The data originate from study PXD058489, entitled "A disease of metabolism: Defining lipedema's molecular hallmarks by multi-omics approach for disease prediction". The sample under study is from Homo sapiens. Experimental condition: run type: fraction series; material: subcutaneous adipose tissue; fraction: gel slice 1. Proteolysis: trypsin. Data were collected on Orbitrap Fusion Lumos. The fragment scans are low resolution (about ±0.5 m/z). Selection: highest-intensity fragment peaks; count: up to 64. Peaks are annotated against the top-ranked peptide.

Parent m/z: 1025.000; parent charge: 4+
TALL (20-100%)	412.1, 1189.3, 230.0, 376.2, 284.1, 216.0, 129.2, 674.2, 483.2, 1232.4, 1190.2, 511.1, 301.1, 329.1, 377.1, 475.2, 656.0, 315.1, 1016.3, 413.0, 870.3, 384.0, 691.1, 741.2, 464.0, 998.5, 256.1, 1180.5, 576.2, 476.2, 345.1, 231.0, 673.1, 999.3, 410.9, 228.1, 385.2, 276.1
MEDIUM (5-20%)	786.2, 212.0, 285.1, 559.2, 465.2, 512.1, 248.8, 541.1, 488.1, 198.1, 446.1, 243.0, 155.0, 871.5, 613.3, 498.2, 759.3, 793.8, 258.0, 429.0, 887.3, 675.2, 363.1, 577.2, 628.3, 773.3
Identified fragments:
y3	376.2
y4	475.2
y7	759.3
y8	887.3
y9	1016.3
y11	1232.4
y21^2	1189.3
b2	216.0
b3	363.1
b4	464.0
b6	691.1
y2-17	258.0
y8-17	870.3
b4-18	446.1
b6-18	673.1
b6-17	674.2
b7-17	773.3
b6-17 isotope	675.2
Rank 1: NTFTQVVQGNEFQNIPGEQVTEEQFTDEQGNIVTKK
ID confidence: probable
Alternatives: none in contention
Modifications: none
Bonds covered: 11 of 35
Protein: Ankyrin-1 (ANK1, P16157)
Location: 1791-1826
Precursor neutral mass: 4095.971 Da
Residues whose order the peaks leave open: N1-T2, Q5-V6, V7-I15, P16-F25, T26-D27, G30-I32, T34-K36